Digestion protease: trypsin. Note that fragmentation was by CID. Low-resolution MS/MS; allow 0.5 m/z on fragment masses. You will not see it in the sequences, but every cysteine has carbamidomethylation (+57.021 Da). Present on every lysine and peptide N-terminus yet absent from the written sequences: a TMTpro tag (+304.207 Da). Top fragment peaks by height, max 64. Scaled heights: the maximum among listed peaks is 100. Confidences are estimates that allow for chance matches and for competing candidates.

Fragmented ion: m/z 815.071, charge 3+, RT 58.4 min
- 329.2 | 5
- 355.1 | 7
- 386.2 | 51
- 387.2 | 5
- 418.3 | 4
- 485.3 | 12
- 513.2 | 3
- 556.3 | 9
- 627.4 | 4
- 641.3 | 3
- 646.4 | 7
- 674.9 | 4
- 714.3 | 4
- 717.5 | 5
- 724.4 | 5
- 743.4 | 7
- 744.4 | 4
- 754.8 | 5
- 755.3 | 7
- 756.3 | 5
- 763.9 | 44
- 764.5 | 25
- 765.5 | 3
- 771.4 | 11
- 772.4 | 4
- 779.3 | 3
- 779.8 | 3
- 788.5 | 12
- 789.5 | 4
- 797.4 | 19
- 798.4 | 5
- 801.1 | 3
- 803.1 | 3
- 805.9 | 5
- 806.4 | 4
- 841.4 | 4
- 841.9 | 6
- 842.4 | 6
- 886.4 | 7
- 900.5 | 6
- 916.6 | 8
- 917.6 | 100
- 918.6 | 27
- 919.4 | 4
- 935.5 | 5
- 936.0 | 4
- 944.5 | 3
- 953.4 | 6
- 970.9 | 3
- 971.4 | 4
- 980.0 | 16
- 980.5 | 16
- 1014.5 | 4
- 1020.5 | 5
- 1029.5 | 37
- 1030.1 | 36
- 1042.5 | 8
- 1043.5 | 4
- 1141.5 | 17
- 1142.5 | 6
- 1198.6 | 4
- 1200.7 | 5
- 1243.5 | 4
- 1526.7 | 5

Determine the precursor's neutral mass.
2442.191 Da; that is (m/z − 1.00728) times 3.

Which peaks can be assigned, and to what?
329.2 y3, 386.2 y4, 485.3 y5, 556.3 y6, 627.4 y7, 714.3 y8, 771.4 y9, 886.4 y10, 1243.5 y15, 1526.7 y18, 763.9 y18++, 418.3 b1, 646.4 b3, 717.5 b4, 788.5 b5, 917.6 b6, 1200.7 b9, 944.5 b18++, 980.0 b19++, 1029.5 b20++, 935.5 b18-H2O++, 970.9 b19-H2O++, 1020.5 b20-H2O++, 387.2 y4 isotope, 772.4 y9 isotope, 789.5 b5 isotope, 918.6 b6 isotope

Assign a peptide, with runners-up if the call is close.
IVEAAEPGEGGDGADGSAAVGPGR, 0.99

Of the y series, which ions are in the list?
y3, y4, y5, y6, y7, y8, y9, y10, y15 and y18.

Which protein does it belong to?
Diacylglycerol kinase theta (DGKQ, P52824), residues 264 to 287.

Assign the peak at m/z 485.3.
The m/z 485.3 peak is y5, meaning the last 5 residues (VGPGR), charge 1+.